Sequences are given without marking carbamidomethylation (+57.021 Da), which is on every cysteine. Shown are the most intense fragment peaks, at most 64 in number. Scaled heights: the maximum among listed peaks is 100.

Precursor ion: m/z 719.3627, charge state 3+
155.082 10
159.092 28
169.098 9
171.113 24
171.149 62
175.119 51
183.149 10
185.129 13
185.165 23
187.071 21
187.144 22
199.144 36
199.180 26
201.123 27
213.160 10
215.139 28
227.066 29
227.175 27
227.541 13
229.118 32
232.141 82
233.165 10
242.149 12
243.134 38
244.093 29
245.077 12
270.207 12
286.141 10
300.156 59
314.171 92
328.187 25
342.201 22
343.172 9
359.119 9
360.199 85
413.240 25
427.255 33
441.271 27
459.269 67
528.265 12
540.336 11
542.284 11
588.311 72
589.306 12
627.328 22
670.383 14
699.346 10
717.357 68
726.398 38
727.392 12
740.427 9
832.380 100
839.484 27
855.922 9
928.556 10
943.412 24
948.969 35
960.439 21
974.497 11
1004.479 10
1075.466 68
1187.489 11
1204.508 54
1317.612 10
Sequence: VVDLLGELLEDQDEEVQGR 0.99
Modifications: none | Monoisotopic mass: 2155.0645 Da | Error: +0.8 ppm | Bond coverage: 16 of 18 | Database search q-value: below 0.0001 | Species: Myxococcus xanthus | Stretches of unproven order: G6-E7
Peaks accounted for: {"y1 +R": 175.12, "y2 +G": 232.14, "y3 +Q": 360.20, "y4 +V": 459.27, "y5 +E": 588.31, "y6 +E": 717.36, "y7 +D": 832.38, "y8 +Q": 960.44, "y9 +D": 1075.47, "y10 +E": 1204.51, "b2 +VV": 199.14, "b3 +D": 314.17, "b4 +L": 427.26, "b5 +L": 540.34, "b7 +GE": 726.40, "b8 +L": 839.48, "y3-17": 343.17, "y6-18": 699.35, "y8-17": 943.41, "y10-17": 1187.49, "a2": 171.15, "int LG": 171.11, "int GE": 187.07, "int LL-28": 199.18, "int DL-28": 201.12, "int EL-28": 215.14, "int ED-18": 227.07, "int LL": 227.18, "int DL": 229.12, "int EL": 243.13, "int DQ": 244.09, "int ED": 245.08, "int LGE": 300.16, "int VDL": 328.19, "int DLL": 342.20, "int DQD": 359.12, "int LLGE": 413.24, "int VDLL": 441.27}

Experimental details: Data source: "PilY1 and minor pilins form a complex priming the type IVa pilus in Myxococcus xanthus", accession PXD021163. Biological source: Myxococcus xanthus DK 1622. Recorded for this sample: strain: DK1622 derivative. Digestion enzyme: trypsin. What were the spectra measured on? Q Exactive.